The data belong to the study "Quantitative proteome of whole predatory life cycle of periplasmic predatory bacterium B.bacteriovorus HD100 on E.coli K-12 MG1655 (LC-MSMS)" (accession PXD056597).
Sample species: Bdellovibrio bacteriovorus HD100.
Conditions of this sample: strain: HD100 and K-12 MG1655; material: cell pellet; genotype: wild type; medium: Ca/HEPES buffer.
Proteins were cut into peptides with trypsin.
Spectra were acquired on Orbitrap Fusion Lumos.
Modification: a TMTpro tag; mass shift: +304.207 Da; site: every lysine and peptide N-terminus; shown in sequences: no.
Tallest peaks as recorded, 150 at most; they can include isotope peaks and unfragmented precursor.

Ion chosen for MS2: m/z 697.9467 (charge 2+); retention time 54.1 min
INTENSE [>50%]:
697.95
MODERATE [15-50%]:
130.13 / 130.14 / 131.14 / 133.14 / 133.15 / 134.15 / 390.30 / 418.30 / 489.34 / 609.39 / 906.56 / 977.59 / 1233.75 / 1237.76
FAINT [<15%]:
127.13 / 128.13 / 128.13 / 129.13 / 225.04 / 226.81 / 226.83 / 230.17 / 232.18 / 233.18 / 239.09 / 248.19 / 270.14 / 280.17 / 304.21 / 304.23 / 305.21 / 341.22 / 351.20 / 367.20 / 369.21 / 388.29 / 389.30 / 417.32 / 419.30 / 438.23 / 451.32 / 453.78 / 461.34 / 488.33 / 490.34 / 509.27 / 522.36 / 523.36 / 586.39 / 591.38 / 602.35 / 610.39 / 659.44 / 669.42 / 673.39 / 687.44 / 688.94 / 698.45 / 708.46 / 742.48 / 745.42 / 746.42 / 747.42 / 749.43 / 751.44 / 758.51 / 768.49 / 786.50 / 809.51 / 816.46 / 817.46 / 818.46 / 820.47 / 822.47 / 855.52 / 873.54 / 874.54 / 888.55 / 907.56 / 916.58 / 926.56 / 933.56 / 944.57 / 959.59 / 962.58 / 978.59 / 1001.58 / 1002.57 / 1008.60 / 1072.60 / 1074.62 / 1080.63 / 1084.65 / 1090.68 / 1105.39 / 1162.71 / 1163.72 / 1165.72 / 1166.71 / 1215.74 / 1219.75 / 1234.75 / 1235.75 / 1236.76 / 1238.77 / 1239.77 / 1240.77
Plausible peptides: {"IAPTVSAK": "firm"}
Error: -0.1 ppm
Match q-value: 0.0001
Species: Bdellovibrio bacteriovorus
Stretches of unproven order: none
Peak labels: 127.13 = reporter ion, 128.13 = reporter ion, 128.13 = reporter ion, 129.13 = reporter ion, 130.13 = reporter ion, 130.14 = reporter ion, 131.14 = reporter ion, 133.14 = reporter ion, 133.15 = reporter ion, 134.15 = reporter ion, 270.14 = int(APT), 305.21 = whole tag, 369.21 = int(APTV), 390.30 = a_1, 418.30 = b_1, 419.30 = b_1 M+1, 451.32 = y_1, 453.78 = y_6++, 461.34 = a_2, 489.34 = b_2, 490.34 = b_2 M+1, 522.36 = y_2, 523.36 = y_2 M+1, 586.39 = b_3, 591.38 = y_3-H2O, 609.39 = y_3, 610.39 = y_3 M+1, 659.44 = a_4, 669.42 = b_4-H2O, 687.44 = b_4, 688.94 = prec-H2O++, 697.95 = prec++, 698.45 = prec++ M+1, 708.46 = y_4, 758.51 = a_5, 768.49 = b_5-H2O, 786.50 = b_5, 809.51 = y_5, 855.52 = b_6-H2O, 873.54 = b_6, 874.54 = b_6 M+1, 888.55 = y_6-H2O, 906.56 = y_6, 907.56 = y_6 M+1, 916.58 = a_7, 926.56 = b_7-H2O, 944.57 = b_7, 959.59 = y_7-H2O, 977.59 = y_7, 978.59 = y_7 M+1